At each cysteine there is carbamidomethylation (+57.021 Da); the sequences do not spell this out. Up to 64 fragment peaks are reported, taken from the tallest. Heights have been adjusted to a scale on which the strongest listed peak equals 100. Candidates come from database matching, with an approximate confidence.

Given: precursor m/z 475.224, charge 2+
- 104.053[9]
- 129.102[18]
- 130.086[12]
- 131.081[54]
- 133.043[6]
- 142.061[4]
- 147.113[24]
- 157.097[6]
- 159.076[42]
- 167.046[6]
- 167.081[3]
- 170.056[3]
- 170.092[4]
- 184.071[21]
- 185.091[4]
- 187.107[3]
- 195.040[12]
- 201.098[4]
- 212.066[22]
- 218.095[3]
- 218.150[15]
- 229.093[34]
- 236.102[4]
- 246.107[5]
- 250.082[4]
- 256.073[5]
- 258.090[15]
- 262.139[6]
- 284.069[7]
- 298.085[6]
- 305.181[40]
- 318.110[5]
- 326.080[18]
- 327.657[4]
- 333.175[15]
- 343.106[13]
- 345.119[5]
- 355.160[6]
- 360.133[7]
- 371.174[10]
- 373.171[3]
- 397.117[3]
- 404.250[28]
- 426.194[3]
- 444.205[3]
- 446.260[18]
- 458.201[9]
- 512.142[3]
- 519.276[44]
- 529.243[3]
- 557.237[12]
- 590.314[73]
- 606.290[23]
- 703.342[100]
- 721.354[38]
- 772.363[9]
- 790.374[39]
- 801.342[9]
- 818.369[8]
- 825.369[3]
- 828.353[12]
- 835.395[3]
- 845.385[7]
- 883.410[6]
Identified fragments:
m/z 147.113: y1 +K
m/z 218.150: y2 +A
m/z 305.181: y3 +S
m/z 404.250: y4 +V
m/z 519.276: y5 +D
m/z 590.314: y6 +A
m/z 721.354: y7 +M
m/z 835.395: y8 +N
m/z 229.093: b2 +NN
m/z 360.133: b3 +M
m/z 129.102: y1-H2O
m/z 130.086: y1-NH3
m/z 703.342: y7-H2O
m/z 818.369: y8-NH3
m/z 212.066: b2-NH3
m/z 343.106: b3-NH3
m/z 201.098: a2
m/z 131.081: internal SA-CO
m/z 159.076: internal SA
m/z 187.107: internal VS
m/z 318.110: internal MAD
m/z 373.171: internal ADVS
m/z 104.053: immonium M
Best hit: NNMADVSAK - 0.99
Chemical formula: C37H64N12O15S; Theoretical neutral mass: 948.4335 Da; Share of listed intensity explained: 64%; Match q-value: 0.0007; Neutral mass: 948.433 Da

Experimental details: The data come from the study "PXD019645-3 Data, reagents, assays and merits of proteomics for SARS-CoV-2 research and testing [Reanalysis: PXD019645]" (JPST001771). Sample conditions: material: cells. Digestion protease: trypsin. The instrument was Orbitrap Fusion Lumos.